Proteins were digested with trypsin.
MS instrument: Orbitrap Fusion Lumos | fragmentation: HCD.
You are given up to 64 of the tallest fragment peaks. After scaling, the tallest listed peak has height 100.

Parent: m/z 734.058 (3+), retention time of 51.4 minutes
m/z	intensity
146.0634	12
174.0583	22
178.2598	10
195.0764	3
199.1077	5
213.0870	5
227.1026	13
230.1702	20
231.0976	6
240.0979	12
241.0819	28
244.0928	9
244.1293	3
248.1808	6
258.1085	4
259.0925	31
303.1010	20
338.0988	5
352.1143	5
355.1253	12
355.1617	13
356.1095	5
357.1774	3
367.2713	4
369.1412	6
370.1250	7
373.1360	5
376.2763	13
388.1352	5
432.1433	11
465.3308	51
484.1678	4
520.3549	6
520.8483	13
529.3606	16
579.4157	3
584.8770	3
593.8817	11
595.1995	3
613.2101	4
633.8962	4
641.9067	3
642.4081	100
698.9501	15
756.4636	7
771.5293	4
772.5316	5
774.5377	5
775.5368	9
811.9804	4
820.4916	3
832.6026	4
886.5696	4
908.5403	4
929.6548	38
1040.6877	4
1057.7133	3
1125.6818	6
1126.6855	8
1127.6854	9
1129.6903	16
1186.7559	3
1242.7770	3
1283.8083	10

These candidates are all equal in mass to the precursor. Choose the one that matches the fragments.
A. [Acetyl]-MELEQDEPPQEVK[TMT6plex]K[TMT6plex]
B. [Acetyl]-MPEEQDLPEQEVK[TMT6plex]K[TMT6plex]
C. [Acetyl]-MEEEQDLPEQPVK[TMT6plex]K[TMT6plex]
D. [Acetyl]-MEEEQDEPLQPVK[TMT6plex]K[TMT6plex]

C: [Acetyl]-MEEEQDLPEQPVK[TMT6plex]K[TMT6plex].

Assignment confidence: 99%
Marked peaks:
376.2763: y1+
367.2713: y2++
832.6026: y3+
929.6548: y4+
465.3308: y4++
1057.7133: y5+
529.3606: y5++
1186.7559: y6+
593.8817: y6++
1283.8083: y7+
642.4081: y7++
698.9501: y8++
756.4636: y9++
820.4916: y10++
174.0583: b1+
303.1010: b2+
432.1433: b3+
1040.6877: y5-NH3+
520.8483: y5-NH3++
584.8770: y6-H2O++
633.8962: y7-NH3++
811.9804: y10-NH3++
146.0634: a1+
199.1077: int(PE-CO)
227.1026: int(PE)
231.0976: int(EE-CO)
240.0979: int(EQ-H2O)
241.0819: int(EE-H2O)
244.0928: int(QD)
258.1085: int(EQ)
259.0925: int(EE)
355.1253: int(EQD-H2O)
355.1617: int(PEQ)
357.1774: int(QDL)
370.1250: int(EEE-H2O)
373.1360: int(EQD)
388.1352: int(EEE)
908.5403: int(PEQPVK[TMT6plex])
230.1702: whole tag